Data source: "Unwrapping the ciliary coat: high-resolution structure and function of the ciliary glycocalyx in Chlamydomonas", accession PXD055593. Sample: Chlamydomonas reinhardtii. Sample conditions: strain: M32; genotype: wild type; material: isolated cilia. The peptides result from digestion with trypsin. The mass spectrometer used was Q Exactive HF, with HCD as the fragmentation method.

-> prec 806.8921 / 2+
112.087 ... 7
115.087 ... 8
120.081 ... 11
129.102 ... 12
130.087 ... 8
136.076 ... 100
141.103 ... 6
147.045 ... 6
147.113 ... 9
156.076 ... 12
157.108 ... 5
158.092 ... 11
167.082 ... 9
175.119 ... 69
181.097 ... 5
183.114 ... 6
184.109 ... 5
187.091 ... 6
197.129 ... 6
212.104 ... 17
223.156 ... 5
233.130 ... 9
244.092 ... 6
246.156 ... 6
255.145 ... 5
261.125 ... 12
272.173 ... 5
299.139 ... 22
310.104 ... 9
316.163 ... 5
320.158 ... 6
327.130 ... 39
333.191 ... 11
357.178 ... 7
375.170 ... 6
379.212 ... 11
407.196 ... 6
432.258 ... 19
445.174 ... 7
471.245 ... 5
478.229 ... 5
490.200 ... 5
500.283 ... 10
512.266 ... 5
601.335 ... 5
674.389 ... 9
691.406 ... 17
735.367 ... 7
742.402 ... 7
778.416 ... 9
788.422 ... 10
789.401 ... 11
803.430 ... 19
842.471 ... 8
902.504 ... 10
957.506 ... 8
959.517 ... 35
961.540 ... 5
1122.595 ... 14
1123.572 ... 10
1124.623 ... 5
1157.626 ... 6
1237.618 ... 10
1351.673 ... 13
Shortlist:
1) YPNDYGVELEVSAR isolated at M+1 - strong, 90%
2) YYESIDQLTPVER - very weak, 5%
The fragments do not clearly separate these candidates.
Calculated mass: 1610.7577 Da
Peaks accounted for under the best match:
m/z 136.076: imm(Y)
m/z 175.119: y1
m/z 959.517: y9
m/z 432.258: y4
m/z 803.430: y7
m/z 212.104: internal-PN
m/z 1122.595: y10
m/z 1351.673: y12
m/z 261.125: b2
m/z 158.092: y1-NH3
m/z 333.191: y3
m/z 1237.618: y11
m/z 902.504: y8
m/z 674.389: y6
m/z 233.130: a2
m/z 112.087: imm(R-NH3)
m/z 375.170: b3
m/z 246.156: y2
m/z 316.163: y3-NH3
m/z 471.245: internal-VELE
m/z 184.109: internal-PN-CO
m/z 490.200: b4
m/z 157.108: y1-H2O